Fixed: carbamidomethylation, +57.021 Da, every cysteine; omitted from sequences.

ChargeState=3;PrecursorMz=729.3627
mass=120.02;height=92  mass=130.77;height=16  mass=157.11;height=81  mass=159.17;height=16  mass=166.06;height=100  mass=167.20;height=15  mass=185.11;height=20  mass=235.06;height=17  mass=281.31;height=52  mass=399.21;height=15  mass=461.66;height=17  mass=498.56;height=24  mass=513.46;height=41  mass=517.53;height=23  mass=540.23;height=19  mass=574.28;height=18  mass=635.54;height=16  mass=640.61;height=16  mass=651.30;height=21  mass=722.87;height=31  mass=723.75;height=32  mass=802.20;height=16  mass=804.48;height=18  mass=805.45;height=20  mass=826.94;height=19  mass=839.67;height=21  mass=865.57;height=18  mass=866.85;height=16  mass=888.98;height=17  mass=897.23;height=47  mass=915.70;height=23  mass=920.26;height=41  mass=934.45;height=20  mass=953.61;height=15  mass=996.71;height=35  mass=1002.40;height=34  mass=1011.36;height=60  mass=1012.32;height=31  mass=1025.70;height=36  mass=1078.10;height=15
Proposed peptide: ALLADRAPGMPAAAHYADLDF, probability 0.90
Monoisotopic mass: 2185.0626 Da
Bonds covered: 9 of 20
Observed mass: 2185.066 Da
Identified fragments:
mass=120.02;height=92[imm. F]  mass=130.77;height=16[?]  mass=157.11;height=81[a2]  mass=159.17;height=16[?]  mass=166.06;height=100[y1]  mass=167.20;height=15[?]  mass=185.11;height=20[b2]  mass=235.06;height=17[?]  mass=281.31;height=52[y2]  mass=399.21;height=15[?]  mass=461.66;height=17[?]  mass=498.56;height=24[?]  mass=513.46;height=41[?]  mass=517.53;height=23[?]  mass=540.23;height=19[?]  mass=574.28;height=18[?]  mass=635.54;height=16[?]  mass=640.61;height=16[b6]  mass=651.30;height=21[?]  mass=722.87;height=31[b15^2]  mass=723.75;height=32[precursor-18^3]  mass=802.20;height=16[?]  mass=804.48;height=18[?]  mass=805.45;height=20[?]  mass=826.94;height=19[?]  mass=839.67;height=21[b17^2]  mass=865.57;height=18[b9]  mass=866.85;height=16[?]  mass=888.98;height=17[?]  mass=897.23;height=47[b18^2]  mass=915.70;height=23[?]  mass=920.26;height=41[?]  mass=934.45;height=20[?]  mass=953.61;height=15[b19^2]  mass=996.71;height=35[b10]  mass=1002.40;height=34[?]  mass=1011.36;height=60[b20^2]  mass=1012.32;height=31[?]  mass=1025.70;height=36[?]  mass=1078.10;height=15[?]

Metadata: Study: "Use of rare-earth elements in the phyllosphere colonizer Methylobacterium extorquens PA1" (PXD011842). Derived from Methylorubrum extorquens PA1. Protein cleavage by trypsin. Precursors were fragmented using HCD; instrument: Orbitrap Fusion. Low-resolution MS/MS; allow 0.5 m/z on fragment masses.